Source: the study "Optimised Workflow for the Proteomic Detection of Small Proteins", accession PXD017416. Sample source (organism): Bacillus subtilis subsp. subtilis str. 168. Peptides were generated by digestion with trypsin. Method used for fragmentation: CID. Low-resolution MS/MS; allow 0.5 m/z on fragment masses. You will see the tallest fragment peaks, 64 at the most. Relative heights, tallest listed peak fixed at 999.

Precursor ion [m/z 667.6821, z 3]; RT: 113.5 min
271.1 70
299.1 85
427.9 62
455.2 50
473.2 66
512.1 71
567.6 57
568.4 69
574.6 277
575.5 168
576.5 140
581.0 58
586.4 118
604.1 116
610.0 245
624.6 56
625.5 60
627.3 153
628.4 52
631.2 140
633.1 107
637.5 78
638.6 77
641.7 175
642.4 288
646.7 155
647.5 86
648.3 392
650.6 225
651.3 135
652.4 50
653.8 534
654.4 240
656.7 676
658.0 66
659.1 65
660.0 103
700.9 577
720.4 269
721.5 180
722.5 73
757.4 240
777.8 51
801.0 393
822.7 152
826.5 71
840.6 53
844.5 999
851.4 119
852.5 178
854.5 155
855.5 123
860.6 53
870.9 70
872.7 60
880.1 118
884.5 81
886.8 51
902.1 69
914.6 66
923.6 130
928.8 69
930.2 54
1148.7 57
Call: none found